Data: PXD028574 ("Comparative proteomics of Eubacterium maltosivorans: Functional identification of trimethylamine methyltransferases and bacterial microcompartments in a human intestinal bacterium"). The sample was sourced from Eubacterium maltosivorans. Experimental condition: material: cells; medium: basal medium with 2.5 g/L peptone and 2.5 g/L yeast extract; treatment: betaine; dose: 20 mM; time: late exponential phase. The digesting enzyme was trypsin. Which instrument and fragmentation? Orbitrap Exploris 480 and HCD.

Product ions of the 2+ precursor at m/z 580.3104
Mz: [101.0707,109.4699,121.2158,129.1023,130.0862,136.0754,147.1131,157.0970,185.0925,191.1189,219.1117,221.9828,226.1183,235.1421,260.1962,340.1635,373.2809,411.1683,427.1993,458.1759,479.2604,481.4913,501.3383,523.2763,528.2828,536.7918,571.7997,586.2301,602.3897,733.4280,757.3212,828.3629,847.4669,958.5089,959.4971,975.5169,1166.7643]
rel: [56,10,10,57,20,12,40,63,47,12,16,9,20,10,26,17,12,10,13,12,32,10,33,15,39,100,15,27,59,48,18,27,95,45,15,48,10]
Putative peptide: SPQNMTGALLK
How sure: firm, 99%
Modified residues: none
Formula: C49H86N14O16S
Calculated mass: 1158.6067 Da
Mass error: -0.4 ppm
Share of listed intensity explained: 80%
Bond coverage: 9 of 10
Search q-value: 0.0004
Protein: Ferredoxin (CPZ25_017175, A0A4V1GME3)
Residues: 326-336
Taxon: Eubacterium maltosivorans
Observed mass: 1158.606 Da
Order not fixed by the main ion series: G7-A8
Fragment ions:
y1: 147.1131
y2: 260.1962
y3: 373.2809
y5: 501.3383
y6: 602.3897
y7: 733.4280
y8: 847.4669
y9: 975.5169
y10²⁺: 536.7918
b2: 185.0925
b4: 427.1993
y1-H2O: 129.1023
y1-NH3: 130.0862
y9-NH3: 958.5089
y9-H2O²⁺: 479.2604
y10-NH3²⁺: 528.2828
a2: 157.0970
prec-NH3²⁺: 571.7997
int PQ: 226.1183
int PQN: 340.1635
immonium Q: 101.0707